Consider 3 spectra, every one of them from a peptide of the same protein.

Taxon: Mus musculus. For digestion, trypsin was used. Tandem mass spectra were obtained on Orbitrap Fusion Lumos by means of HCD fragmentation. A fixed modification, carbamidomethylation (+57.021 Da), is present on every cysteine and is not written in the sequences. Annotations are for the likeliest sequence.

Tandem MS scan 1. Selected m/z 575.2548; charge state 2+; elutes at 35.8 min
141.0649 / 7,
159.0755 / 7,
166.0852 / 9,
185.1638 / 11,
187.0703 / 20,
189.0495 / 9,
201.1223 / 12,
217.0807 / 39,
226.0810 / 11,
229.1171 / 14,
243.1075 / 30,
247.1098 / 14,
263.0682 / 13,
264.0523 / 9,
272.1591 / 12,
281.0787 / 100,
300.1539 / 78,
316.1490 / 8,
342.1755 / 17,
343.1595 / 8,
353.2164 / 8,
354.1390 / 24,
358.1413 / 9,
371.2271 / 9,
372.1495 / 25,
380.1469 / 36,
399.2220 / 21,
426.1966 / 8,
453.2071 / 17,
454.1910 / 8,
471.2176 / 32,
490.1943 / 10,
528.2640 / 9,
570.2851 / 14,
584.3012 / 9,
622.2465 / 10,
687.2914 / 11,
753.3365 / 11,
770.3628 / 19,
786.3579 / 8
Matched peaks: 159.0755 a2+; 187.0703 b2+; 201.1223 int(DI-CO); 217.0807 y2-CH4SO+; 229.1171 int(DI); 243.1075 int(NQ); 247.1098 int(VM(+15.99)); 263.0682 y2-H2O+; 272.1591 a3+; 281.0787 y2+; 300.1539 b3+; 316.1490 y3-CH4SO+; 342.1755 int(NQV); 343.1595 int(VEN); 354.1390 int(ENQ-H2O); 371.2271 a4+; 372.1495 int(ENQ); 380.1469 y3+; 399.2220 b4+; 471.2176 int(VENQ); 490.1943 y4-H2O+; 528.2640 b5+; 622.2465 y5+; 687.2914 y6-CH4SO+; 753.3365 b7-NH3+; 770.3628 b7+; 786.3579 y7-CH4SO+
Potential peptides:
1. ADIVENQVM(+15.99)D, 99%

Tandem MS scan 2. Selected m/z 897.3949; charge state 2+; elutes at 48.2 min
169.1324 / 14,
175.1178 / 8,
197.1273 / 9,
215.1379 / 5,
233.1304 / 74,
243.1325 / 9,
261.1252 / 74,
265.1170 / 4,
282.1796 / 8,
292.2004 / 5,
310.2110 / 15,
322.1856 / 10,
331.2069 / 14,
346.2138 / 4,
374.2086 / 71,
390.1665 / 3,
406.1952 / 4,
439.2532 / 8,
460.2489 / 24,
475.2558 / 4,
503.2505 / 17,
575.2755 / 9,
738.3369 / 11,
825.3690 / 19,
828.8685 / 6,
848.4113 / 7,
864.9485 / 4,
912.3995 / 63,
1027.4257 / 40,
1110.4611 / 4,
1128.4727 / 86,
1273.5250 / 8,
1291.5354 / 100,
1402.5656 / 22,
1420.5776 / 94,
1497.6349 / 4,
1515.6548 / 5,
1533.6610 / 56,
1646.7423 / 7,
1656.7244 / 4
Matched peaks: 175.1178 y1+; 197.1273 b2-CH4SO+; 215.1379 int(LE-CO); 233.1304 a2+; 243.1325 int(LE); 261.1252 b2+; 265.1170 int(YT); 310.2110 b3-CH4SO+; 331.2069 y2+; 346.2138 a3+; 374.2086 b3+; 406.1952 int(LEY); 439.2532 b4-CH4SO+; 460.2489 y3+; 475.2558 a4+; 503.2505 b4+; 575.2755 y4+; 738.3369 y5+; 825.3690 y6+; 912.3995 y7+; 1027.4257 y8+; 1110.4611 y9-H2O+; 1128.4727 y9+; 1273.5250 y10-H2O+; 1291.5354 y10+; 1402.5656 y11-H2O+; 1420.5776 y11+; 1515.6548 y12-H2O+; 1533.6610 y12+; 1646.7423 y13+
Potential peptides:
1. M(+15.99)LLEYTDSSYDEK(+27.99)R, 90%

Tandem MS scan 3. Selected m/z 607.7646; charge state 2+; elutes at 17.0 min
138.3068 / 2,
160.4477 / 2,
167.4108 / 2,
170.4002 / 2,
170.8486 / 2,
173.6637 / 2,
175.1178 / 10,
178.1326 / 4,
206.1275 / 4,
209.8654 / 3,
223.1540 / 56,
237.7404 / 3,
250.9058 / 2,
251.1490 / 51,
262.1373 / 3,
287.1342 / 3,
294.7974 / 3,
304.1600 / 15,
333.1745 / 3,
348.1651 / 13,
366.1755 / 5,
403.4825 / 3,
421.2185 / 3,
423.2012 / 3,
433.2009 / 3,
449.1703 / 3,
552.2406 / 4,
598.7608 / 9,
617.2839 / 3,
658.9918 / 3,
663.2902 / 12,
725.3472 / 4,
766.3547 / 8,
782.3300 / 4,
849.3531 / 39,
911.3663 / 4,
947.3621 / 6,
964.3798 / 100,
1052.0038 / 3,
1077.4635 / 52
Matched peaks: 175.1178 y1+; 223.1540 a2+; 251.1490 b2+; 287.1342 y2-NH3+; 304.1600 y2+; 348.1651 b3-H2O+; 366.1755 b3+; 433.2009 y3+; 552.2406 b5+; 598.7608 precursor-H2O++; 663.2902 y5+; 782.3300 b7+; 849.3531 y7+; 911.3663 b8+; 947.3621 y8-NH3+; 964.3798 y8+; 1077.4635 y9+
Potential peptides:
1. HLDGETEEER, 99%

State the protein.
Glutathione S-transferase Mu 1 (Gstm1, P10649).

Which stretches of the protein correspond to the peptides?
MLLEYTDSSYDEKR (19-32), HLDGETEEER (85-94), ADIVENQVMD (97-106).

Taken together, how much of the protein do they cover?
covered=34; length=218 residues; coverage=16%